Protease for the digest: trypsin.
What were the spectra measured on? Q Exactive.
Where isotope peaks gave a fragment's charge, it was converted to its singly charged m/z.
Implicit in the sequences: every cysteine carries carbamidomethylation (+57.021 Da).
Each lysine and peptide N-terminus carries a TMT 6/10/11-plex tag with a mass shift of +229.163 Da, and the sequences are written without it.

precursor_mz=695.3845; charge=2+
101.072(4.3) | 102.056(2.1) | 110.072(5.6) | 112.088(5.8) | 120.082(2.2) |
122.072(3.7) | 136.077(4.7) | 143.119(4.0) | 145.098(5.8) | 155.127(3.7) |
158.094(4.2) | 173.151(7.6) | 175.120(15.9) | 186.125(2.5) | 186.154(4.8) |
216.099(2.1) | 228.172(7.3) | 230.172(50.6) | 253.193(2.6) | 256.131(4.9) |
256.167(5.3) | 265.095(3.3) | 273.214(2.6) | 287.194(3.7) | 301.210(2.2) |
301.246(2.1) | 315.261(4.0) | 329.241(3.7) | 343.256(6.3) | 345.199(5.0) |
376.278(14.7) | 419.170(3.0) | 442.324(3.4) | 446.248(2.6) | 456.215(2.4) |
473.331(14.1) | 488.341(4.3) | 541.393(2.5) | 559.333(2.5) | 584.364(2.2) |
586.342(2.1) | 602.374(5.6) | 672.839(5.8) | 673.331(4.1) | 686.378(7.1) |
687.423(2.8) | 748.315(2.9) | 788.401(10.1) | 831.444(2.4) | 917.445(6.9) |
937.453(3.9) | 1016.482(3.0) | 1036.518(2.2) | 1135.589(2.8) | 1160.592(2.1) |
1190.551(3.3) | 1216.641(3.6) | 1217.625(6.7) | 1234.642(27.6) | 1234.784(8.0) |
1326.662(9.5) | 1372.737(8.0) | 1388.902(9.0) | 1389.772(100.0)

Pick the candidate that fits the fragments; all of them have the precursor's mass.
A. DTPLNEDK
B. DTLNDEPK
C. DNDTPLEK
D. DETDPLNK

Chosen: B (DTLNDEPK). Counting the matched b and y ions gives 3 for A, 9 for B, 2 for C and 2 for D.

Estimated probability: 99%
Annotation: imm E at 102.056; cleaved tag at 230.172; b1 at 345.199; y1 at 376.278; b2 at 446.248; y2 at 473.331; b3 at 559.333; y3-H2O at 584.364; y3 at 602.374; prec-H2O 2+ at 686.378; b5 at 788.401; y5 at 831.444; b6 at 917.445; prec at 1389.772